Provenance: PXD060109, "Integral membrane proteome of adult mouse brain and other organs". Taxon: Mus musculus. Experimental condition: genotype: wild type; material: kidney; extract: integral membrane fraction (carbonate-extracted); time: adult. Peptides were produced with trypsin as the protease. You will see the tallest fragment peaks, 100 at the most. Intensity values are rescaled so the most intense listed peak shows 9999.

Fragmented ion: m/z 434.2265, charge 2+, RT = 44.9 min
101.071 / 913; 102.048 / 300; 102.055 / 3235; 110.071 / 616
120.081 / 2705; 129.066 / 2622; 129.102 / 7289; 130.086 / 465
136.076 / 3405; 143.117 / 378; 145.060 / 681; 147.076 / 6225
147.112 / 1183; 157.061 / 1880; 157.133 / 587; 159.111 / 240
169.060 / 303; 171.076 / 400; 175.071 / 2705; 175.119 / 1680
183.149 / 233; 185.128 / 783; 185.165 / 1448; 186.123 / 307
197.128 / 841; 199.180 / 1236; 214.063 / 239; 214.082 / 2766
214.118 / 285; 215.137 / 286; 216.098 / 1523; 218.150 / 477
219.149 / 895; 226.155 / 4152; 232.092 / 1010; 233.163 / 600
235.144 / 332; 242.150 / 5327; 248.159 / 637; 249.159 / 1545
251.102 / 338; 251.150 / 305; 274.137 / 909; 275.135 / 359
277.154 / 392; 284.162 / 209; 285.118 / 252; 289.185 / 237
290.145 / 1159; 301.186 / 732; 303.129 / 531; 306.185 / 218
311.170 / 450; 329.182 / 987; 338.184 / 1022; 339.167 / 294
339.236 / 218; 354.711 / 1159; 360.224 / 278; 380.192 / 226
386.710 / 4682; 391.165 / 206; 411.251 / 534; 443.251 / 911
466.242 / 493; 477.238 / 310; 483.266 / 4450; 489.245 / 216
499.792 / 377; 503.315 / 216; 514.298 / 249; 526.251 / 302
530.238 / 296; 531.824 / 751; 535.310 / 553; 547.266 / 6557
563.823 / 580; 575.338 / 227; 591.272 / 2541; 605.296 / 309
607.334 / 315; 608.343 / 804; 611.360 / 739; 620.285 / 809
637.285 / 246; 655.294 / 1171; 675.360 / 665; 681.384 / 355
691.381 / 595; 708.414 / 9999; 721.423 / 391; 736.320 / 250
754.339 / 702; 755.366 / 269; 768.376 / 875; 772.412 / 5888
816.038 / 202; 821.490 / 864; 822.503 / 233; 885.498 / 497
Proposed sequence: VLEDYTK - 0.90
Precursor error: -0.1 ppm
Intensity explained: 17%
Bond coverage: 5 of 6
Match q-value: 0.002
Precursor neutral mass: 866.438 Da
Peak identities:
- E immonium, 102.055
- y1-H2O, 129.102
- y1-NH3, 130.086
- Y immonium, 136.076
- y1, 147.112
- a2, 185.165
- y2, 248.159
- y4, 526.251
- b5, 620.285
- y5-H2O, 637.285
- y5, 655.294
- y6, 768.376
Probable second peptide in the scan: SSGALLPKPQM[Oxidation]R (3+, m/z 434.24): b2 175.071, y1 175.119, b3 232.092, b4 303.129, y4 547.266, y5 675.360, y6 772.412, y7 885.498